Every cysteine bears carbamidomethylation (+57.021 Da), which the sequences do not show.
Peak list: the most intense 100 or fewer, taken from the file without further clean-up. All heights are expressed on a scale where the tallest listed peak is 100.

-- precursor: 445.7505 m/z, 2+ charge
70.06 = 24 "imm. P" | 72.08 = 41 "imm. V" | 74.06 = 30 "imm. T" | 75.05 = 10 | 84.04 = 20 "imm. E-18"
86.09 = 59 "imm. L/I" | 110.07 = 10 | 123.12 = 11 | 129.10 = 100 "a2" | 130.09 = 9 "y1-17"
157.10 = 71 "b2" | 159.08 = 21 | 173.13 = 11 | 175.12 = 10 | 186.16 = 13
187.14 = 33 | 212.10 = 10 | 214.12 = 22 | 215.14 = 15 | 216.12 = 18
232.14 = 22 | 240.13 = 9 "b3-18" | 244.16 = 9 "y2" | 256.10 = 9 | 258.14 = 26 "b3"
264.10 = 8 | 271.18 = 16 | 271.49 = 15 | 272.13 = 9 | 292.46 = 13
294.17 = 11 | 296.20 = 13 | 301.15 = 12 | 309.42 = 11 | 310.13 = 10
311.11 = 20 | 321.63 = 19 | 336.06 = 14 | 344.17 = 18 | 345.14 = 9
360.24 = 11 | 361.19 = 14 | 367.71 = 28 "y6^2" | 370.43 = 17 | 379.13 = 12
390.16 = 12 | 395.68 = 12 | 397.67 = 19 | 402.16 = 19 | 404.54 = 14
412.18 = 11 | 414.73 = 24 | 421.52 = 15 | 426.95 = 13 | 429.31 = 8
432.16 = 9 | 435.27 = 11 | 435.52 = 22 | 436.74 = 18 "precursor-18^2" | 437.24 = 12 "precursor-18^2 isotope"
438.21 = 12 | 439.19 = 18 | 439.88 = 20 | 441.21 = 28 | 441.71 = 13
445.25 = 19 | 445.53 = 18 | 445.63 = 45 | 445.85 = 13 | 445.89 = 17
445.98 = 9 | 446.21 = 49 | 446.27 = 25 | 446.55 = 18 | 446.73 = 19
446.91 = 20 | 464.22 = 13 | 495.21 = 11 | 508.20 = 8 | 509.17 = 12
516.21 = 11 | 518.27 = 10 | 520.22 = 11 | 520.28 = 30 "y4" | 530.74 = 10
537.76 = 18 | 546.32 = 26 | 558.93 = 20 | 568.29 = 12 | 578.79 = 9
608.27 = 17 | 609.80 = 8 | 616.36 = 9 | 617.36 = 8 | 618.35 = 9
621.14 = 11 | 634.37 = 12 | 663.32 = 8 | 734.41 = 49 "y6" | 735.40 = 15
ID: GVTLEFPK
Estimated confidence: fair

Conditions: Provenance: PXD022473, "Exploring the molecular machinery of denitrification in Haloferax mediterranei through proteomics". In terms of species, the sample is from Haloferax mediterranei ATCC 33500. Digest: trypsin. How were the ions fragmented? By CID.